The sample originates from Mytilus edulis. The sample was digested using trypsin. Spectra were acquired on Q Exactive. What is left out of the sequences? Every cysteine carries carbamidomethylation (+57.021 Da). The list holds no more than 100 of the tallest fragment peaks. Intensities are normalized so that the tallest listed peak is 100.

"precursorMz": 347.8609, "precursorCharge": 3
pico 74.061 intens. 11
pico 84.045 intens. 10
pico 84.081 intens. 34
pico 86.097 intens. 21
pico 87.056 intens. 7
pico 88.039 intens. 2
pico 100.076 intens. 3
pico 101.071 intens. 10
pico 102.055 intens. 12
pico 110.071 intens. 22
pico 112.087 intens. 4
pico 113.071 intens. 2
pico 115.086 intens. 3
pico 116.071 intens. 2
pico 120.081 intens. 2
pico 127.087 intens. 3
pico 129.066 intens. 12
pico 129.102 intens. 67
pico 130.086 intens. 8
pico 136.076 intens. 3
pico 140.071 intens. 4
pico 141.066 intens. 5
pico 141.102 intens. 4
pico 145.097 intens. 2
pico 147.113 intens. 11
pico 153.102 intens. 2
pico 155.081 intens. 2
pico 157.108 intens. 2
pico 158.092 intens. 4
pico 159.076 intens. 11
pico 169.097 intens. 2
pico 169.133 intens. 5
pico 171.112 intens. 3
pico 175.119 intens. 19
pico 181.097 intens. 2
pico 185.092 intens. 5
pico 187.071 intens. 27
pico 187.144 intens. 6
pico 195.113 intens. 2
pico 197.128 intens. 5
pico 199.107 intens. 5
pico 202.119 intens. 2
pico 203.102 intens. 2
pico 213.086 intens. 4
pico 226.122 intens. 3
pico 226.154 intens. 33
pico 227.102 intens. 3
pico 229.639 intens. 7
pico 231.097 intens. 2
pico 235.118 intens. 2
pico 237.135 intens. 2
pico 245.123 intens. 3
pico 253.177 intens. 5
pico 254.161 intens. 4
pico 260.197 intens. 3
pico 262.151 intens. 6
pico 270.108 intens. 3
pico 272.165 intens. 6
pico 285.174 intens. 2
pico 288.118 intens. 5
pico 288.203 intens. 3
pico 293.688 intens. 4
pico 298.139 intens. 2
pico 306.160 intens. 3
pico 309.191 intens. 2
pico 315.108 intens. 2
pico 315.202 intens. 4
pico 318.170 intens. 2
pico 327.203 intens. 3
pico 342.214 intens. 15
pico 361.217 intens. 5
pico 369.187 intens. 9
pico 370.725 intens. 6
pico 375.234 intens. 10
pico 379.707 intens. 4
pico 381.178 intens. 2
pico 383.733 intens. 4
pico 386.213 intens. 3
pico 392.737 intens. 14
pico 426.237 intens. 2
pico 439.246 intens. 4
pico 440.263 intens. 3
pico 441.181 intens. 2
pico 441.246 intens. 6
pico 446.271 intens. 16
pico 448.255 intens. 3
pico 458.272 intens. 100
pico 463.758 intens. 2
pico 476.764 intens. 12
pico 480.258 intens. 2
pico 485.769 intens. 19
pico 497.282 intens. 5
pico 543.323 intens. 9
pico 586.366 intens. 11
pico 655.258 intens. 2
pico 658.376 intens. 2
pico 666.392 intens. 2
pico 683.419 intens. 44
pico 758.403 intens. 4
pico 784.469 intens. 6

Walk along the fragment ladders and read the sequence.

The precursor, m/z 347.8609 with charge state 3+, has neutral mass 1040.561 Da.

y series from the C-terminal end, starting value H2O + H+ (19.018):
y1 175.119: +156.101 = R
y2 262.151: +87.032 = S
y3 361.217: +99.066 = V
y4 458.272: +97.055 = P
y5 586.366: +128.094 = K
y6 683.419: +97.053 = P
y7 784.469: +101.050 = T
The whole peptide (MH+) lies 257.10 above the last y ion, matching a gap that may be A + W, or C(+57.02) + P, or E + Q (this step gives no order)

What the steps support is (257.10 Da)TPKPVSR; they leave the rest open.

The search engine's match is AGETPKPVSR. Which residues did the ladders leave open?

The gap of 257.10 is AGE, calculated 257.101.
The whole peptide comes to 1040.561 Da, against 1040.561 measured.

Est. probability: 0.99
Peak labels: [(458.272, "y4"), (683.419, "y6"), (84.081, "imm. K-NH3"), (485.769, "y9(2+)"), (175.119, "y1"), (342.214, "y6(2+)"), (392.737, "y7(2+)"), (129.066, "b2"), (102.055, "imm. E"), (476.764, "y9-H2O(2+)"), (586.366, "y5"), (74.061, "imm. T"), (84.045, "imm. E-H2O"), (101.071, "a2"), (229.639, "y4(2+)"), (441.246, "y4-NH3"), (262.151, "y2"), (784.469, "y7"), (361.217, "y3"), (288.118, "internal GET"), (383.733, "y7-H2O(2+)"), (293.688, "y5(2+)"), (112.087, "imm. R-NH3"), (158.092, "y1-NH3"), (245.123, "y2-NH3"), (270.108, "internal GET-H2O"), (448.255, "y8-H2O(2+)"), (440.263, "y4-H2O"), (327.203, "internal TPK"), (666.392, "y6-NH3"), (309.191, "internal TPK-H2O"), (157.108, "y1-H2O"), (285.174, "y5-NH3(2+)")]
Likely co-fragmented peptide: RPDKPASLR (3+, m/z 347.20): b2 254.161, y2 288.203, b3 369.187, y3 375.234, y4 446.271, b4 497.282, y5 543.323